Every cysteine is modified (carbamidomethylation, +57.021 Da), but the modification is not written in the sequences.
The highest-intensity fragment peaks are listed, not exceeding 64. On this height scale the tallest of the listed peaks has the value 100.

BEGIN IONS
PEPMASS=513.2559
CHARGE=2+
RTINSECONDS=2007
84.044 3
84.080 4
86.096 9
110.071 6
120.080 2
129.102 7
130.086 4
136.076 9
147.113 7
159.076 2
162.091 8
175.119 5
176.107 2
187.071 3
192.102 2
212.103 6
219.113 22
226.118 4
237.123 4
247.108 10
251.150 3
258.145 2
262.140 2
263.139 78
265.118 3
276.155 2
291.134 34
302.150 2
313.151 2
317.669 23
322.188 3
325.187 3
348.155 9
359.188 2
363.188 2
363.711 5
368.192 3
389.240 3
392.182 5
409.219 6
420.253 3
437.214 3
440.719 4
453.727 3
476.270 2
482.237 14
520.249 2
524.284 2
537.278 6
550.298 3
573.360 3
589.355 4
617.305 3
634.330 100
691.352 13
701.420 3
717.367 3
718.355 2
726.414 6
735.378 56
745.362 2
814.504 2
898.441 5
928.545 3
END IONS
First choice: (+26)-TYTPQSFR - 75%; alternatively something else - 25%
Observed mass: 1024.497 Da
Peaks accounted for:
84.044 → immonium Q-NH3
120.080 → immonium F
136.076 → immonium Y
175.119 → y(1)
226.118 → internal PQ
237.123 → internal YT-CO
247.108 → internal YT-H2O
263.139 → a(2)
265.118 → internal YT
291.134 → b(2)
313.151 → internal PQS
317.669 → y(5)++
322.188 → y(2)
359.188 → y(6)-H2O++
368.192 → y(6)++
392.182 → b(3)
409.219 → y(3)
440.719 → y(7)-H2O++
520.249 → y(4)-NH3
537.278 → y(4)
634.330 → y(5)
717.367 → y(6)-H2O
718.355 → y(6)-NH3
735.378 → y(6)
898.441 → y(7)

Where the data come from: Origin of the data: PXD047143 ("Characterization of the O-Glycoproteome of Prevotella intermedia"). Origin (species): Prevotella intermedia ATCC 25611 = DSM 20706. Sample details: strain: ATCC 25611. Enzyme used for proteolysis: trypsin. The data come from Orbitrap Fusion Lumos.